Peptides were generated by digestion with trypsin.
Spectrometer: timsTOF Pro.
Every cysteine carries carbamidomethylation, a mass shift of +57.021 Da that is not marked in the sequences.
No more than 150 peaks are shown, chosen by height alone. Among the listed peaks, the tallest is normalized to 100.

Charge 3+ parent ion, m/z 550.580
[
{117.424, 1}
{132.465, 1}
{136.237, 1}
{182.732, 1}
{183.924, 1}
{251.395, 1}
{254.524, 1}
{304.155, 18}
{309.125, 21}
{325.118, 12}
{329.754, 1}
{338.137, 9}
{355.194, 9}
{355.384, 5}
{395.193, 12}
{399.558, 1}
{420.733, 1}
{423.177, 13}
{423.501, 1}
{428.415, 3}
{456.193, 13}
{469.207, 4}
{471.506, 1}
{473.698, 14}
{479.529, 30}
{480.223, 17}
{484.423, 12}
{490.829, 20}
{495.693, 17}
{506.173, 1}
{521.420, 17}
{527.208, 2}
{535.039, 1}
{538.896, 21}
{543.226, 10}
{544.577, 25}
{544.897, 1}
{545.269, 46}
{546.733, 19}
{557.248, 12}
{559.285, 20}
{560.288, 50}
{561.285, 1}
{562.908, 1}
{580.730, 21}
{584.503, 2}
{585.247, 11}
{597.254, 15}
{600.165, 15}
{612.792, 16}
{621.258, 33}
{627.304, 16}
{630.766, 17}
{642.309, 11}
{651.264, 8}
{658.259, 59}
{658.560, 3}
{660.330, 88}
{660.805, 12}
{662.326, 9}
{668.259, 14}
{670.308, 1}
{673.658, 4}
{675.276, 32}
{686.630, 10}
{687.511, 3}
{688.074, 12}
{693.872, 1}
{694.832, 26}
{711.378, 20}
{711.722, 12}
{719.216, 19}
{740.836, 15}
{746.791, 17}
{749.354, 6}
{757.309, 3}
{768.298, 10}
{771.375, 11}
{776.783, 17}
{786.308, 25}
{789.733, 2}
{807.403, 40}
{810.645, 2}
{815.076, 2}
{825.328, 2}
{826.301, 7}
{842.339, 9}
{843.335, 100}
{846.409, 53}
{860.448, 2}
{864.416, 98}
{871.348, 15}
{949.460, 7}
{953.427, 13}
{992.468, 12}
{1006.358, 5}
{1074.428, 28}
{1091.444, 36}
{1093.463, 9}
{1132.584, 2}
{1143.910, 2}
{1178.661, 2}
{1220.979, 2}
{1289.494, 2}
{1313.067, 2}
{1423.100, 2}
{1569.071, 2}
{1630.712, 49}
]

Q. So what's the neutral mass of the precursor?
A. A neutral mass of 1648.718 Da follows from (m/z − 1.00728) × 3.

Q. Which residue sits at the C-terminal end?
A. P = proline.

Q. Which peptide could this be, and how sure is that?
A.
* NGHFSDQGFTWEKP - very strong

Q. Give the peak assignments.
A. 559.285 y4, 660.330 y5, 807.403 y6, 864.416 y7, 992.468 y8, 309.125 b3, 456.193 b4, 543.226 b5, 658.259 b6, 786.308 b7, 843.335 b8, 495.693 b9++, 1091.444 b10, 355.194 y3-H2O, 642.309 y5-H2O, 395.193 y6-H2O++, 846.409 y7-H2O, 768.298 b7-H2O, 825.328 b8-H2O, 826.301 b8-NH3, 1074.428 b10-NH3, 630.766 b11-NH3++, 544.577 parent-H2O+++, 544.897 parent-NH3+++, 545.269 internal TWEK

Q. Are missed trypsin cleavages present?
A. Missed sites: 0.

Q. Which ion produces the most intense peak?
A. Ion: b8. m/z: 843.335. Corresponds to the first 8 residues (NGHFSDQG), charge 1+.

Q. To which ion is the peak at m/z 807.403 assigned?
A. Identity of m/z 807.403: y6 - the last 6 residues (FTWEKP), charge 1+.

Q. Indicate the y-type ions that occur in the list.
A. y4, y5, y6, y7 and y8.